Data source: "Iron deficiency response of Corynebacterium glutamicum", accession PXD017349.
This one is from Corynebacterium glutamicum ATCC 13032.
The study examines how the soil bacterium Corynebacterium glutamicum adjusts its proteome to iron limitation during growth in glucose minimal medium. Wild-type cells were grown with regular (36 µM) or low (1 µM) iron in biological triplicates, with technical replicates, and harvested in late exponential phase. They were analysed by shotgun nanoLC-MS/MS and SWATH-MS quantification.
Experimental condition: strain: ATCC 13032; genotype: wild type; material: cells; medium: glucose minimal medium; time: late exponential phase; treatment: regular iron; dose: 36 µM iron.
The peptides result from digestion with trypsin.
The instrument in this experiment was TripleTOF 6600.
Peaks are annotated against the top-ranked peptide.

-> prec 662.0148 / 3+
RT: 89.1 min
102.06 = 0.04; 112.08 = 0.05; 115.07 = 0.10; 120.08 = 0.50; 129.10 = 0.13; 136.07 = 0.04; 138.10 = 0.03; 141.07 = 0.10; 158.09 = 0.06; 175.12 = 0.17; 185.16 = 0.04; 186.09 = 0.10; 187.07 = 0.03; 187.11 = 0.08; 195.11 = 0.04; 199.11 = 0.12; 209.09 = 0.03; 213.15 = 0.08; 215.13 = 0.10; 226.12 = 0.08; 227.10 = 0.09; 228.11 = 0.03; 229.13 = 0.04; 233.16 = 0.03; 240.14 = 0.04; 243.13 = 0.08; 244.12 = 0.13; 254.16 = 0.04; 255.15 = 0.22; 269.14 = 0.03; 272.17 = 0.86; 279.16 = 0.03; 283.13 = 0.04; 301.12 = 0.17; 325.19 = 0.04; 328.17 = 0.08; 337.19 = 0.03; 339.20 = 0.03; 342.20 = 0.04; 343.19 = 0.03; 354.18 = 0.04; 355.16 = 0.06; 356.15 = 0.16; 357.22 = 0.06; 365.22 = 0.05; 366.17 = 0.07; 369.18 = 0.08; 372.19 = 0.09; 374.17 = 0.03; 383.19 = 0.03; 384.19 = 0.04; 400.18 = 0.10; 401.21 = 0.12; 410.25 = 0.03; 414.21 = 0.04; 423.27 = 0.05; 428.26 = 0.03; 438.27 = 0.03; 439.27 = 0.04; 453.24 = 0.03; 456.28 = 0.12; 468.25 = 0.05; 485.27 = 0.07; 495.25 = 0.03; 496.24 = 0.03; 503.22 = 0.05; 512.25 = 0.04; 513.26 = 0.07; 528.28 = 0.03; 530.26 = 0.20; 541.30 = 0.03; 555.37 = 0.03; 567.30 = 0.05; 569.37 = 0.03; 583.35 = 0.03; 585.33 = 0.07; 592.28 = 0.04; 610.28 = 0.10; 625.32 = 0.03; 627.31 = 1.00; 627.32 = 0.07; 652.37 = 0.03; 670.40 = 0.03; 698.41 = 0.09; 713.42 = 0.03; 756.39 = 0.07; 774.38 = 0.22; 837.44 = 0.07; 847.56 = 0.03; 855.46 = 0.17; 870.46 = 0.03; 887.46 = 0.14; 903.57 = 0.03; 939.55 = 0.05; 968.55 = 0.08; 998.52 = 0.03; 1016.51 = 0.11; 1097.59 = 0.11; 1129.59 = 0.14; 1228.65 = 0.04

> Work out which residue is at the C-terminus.
R = arginine.

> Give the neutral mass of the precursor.
Subtract 1.00728 from the m/z and multiply the result by 3: 1983.023 Da.

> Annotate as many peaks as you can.
- y(1), 175.12
- y(2), 272.17
- y(3), 401.21
- y(4), 530.26
- y(5), 627.31
- y(6), 774.38
- y(7), 887.46
- y(8), 1016.51
- y(9), 1129.59
- y(10), 1228.65
- b(3), 186.09
- b(4), 301.12
- b(5), 400.18
- b(6), 513.26
- b(8), 756.39
- b(9), 855.46
- b(10), 968.55
- b(11), 1097.59
- y(2)-NH3, 255.15
- y(3)-NH3, 384.19
- y(4)-H2O, 512.25
- b(6)-H2O, 495.25
- b(7)-H2O, 610.28
- b(9)-H2O, 837.44
- a(3), 158.09
- a(5), 372.19
- a(6), 485.27
- int AD, 187.07
- int PE-CO, 199.11
- int PE-H2O, 209.09
- int PE, 227.10
- int LE, 243.13
- int VLE, 342.20
- int PEE, 356.15
- int LDK, 357.22
- imm E, 102.06
- imm F, 120.08

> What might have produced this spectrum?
{"GGADVLDKVLELFPEEPR": "99%"}

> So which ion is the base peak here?
Assignment for m/z 627.31: y(5), i.e. the last 5 residues (PEEPR), charge 1+.

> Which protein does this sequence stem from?
GTPase Der (der, Q8NQK6), residues 228 to 245.

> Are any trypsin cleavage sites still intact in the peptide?
The number of missed sites is 1: after K8.

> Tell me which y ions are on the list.
y1, y2, y3, y4, y5, y6, y7, y8, y9 and y10.